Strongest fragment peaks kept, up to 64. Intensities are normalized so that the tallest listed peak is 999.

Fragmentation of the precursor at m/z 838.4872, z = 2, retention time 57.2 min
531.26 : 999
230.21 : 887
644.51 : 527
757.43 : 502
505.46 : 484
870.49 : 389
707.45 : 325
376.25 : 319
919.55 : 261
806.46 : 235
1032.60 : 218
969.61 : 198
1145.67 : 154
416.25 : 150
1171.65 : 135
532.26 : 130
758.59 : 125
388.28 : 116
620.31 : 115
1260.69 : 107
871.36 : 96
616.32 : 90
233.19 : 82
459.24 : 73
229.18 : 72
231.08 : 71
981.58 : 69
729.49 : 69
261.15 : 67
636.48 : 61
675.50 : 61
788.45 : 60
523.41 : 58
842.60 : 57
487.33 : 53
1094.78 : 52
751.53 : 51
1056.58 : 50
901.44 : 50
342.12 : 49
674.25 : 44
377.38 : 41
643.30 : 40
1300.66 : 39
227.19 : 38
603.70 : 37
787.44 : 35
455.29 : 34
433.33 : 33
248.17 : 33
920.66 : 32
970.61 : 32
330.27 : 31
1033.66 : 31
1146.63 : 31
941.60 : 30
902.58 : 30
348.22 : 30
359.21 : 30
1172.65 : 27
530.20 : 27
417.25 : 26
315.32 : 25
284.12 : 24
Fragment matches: 376.25: y1 +K[+229.1629] | 505.46: y2 +E | 620.31: y3 +D | 707.45: y4 +S | 806.46: y5 +V | 919.55: y6 +L | 1032.60: y7 +L | 1145.67: y8 +I | 1260.69: y9 +D | 416.25: b1 +[+229.1629]-W | 531.26: b2 +D | 644.51: b3 +I | 757.43: b4 +L | 870.49: b5 +L | 969.61: b6 +V | 1056.58: b7 +S | 1171.65: b8 +D | 1300.66: b9 +E | 359.21: y1-NH3 | 487.33: y2-H2O | 788.45: y5-H2O | 901.44: y6-H2O | 388.28: a1 | 616.32: a3 | 729.49: a4 | 842.60: a5 | 941.60: a6 | 377.38: y1 13C | 417.25: b1 13C | 532.26: b2 13C | 758.59: b4 13C | 871.36: b5 13C | 920.66: y6 13C | 970.61: b6 13C | 1033.66: y7 13C | 1146.63: y8 13C | 1172.65: b8 13C
Best hit: [+229.1629]-WDILLVSDEK[+229.1629] (near certain)
PTMs: a TMT 6/10/11-plex tag on the N-terminus and a TMT 6/10/11-plex tag on K10; Formula: C72[13C]8H128N14[15N]2O22; Theoretical neutral mass: 1674.9598 Da; Precursor mass error: +0.0 ppm; Intensity explained: 75%; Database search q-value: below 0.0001; From protein: Gasdermin-D (Gsdmd, Q9D8T2); Residues: 228-237; Species: Mus musculus

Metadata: Source species: Mus musculus. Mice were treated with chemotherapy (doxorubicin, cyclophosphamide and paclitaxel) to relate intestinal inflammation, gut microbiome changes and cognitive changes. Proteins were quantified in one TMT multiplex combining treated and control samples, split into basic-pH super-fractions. Enzyme: trypsin. Acquired on Orbitrap Eclipse. Fragments were measured at unit resolution, so match them within 0.5 m/z.